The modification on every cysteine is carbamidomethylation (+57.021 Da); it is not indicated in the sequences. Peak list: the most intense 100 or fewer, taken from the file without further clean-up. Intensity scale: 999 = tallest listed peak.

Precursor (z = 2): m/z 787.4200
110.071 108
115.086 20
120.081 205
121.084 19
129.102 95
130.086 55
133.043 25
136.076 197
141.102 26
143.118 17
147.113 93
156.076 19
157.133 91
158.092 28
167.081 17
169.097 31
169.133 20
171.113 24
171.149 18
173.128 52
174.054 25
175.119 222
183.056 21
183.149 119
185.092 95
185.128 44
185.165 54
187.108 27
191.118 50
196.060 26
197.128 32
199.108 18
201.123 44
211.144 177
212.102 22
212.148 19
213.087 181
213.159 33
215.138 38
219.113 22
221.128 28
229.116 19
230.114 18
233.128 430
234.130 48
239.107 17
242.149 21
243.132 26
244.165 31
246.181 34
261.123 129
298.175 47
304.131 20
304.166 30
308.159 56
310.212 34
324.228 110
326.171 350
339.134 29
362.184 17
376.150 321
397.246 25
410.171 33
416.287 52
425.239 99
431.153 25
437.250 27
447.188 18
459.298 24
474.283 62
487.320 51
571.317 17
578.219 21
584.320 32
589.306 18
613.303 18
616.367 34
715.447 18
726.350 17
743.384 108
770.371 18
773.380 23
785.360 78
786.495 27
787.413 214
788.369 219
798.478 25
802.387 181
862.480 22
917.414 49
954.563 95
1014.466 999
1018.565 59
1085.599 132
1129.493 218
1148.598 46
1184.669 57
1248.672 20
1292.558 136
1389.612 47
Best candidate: DPIVMGVM(ox)VEAGIVK
Reliability: very high
PTMs: oxidation on M8; Chemical formula: C69H120N16O21S2; Theoretical neutral mass: 1572.8255 Da; Intensity explained: 22%; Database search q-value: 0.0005; Observed mass: 1572.825 Da; Stretches of unproven order: D1-P2, M8-V9, G12-I13
Explained peaks: y1 = 147.113, y2 = 246.181, y4 = 416.287, y5 = 487.320, y6 = 616.367, y8 = 862.480, y10 = 1018.565, y12 = 1248.672, b2 = 213.087, b3 = 326.171, b4 = 425.239, b6 = 613.303, y1-H2O = 129.102, y1-NH3 = 130.086, y10-CH4SO = 954.563, y11-CH4SO = 1085.599, y12-CH4SO = 1184.669, b3-H2O = 308.159, a2 = 185.092, a3 = 298.175, a4 = 397.246

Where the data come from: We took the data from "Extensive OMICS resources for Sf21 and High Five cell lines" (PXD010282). The study's record names Spodoptera frugiperda and Trichoplusia ni. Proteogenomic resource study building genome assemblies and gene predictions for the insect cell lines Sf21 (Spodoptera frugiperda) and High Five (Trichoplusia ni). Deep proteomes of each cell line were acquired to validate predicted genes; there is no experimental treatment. The sample: strain: Sf21; material: cells; extract: tryptic peptides, high pH reversed-phase prefractionated; method: MaxQuant Andromeda peak list, HCD FTMS. The enzyme used for digestion was trypsin. Fragment peaks have been charge-reduced to 1+ wherever their charge could be determined.